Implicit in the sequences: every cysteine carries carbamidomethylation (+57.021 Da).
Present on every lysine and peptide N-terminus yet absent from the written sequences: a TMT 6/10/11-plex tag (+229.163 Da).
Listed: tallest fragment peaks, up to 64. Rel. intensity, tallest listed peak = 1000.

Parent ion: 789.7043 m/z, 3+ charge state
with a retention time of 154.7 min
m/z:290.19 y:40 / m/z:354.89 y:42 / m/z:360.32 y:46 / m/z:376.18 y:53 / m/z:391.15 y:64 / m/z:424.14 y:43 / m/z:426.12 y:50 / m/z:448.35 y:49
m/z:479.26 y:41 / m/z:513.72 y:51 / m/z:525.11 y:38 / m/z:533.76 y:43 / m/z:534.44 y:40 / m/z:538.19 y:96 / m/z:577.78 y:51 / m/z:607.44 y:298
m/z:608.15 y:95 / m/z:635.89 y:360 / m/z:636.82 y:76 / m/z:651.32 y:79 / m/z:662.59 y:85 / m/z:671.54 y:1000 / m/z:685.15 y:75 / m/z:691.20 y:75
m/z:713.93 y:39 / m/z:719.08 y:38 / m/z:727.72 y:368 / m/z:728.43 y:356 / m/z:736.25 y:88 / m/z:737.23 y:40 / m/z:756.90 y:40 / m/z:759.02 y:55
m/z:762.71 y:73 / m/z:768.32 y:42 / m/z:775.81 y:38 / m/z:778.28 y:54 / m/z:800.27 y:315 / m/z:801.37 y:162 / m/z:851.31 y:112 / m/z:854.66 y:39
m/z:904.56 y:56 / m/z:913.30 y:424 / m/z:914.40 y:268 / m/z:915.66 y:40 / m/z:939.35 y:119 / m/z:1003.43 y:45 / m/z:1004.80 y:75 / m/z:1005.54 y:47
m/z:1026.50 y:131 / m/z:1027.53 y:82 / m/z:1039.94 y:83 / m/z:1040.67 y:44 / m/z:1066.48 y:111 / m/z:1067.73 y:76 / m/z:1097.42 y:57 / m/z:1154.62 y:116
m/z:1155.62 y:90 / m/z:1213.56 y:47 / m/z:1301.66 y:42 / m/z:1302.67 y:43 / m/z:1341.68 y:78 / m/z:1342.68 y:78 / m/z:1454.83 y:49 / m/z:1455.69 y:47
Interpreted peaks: 290.19 [y2] | 391.15 [y3] | 538.19 [y4] | 685.15 [y5] | 800.27 [y6] | 913.30 [y7] | 1026.50 [y8] | 513.72 [y8(2+)] | 1097.42 [y9] | 1154.62 [y10] | 577.78 [y10(2+)] | 1301.66 [y11] | 651.32 [y11(2+)] | 759.02 [y13(2+)] | 448.35 [b2] | 691.20 [b4] | 851.31 [b5] | 1066.48 [b7] | 1213.56 [b8] | 607.44 [b8(2+)] | 635.89 [b9(2+)] | 1341.68 [b10] | 671.54 [b10(2+)] | 1454.83 [b11] | 727.72 [b11(2+)] | 1039.94 [b16(2+)] | 662.59 [b10-H2O(2+)] | 801.37 [y6 iso1] | 914.40 [y7 iso1] | 1027.53 [y8 iso1] | 1155.62 [y10 iso1] | 1302.67 [y11 iso1] | 1342.68 [b10 iso1] | 1455.69 [b11 iso1]
Call: AFDQCSQFGAILDM(ox)FTDR
Confidence in the match: 99%
Elemental formula: C100[13C]4H156N25[15N]O33S2 | Precursor mass error: +1.5 ppm | Share of listed intensity explained: 73% | From protein: CDP-diacylglycerol--inositol 3-phosphatidyltransferase (PAPYR_1205, A0ABQ8USD7) | Protein's organism: Paratrimastix pyriformis | Precursor neutral mass: 2366.091 Da | Residues the ladder does not order: A1-F2, D3-Q4, S6-Q7, D17-R18

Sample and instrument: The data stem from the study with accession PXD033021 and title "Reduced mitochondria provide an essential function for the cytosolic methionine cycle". Sample from Paratrimastix pyriformis. Digestion enzyme: trypsin. Fragmentation by CID; spectra measured on Orbitrap Fusion. Expect fragment mass errors of up to 0.5 m/z.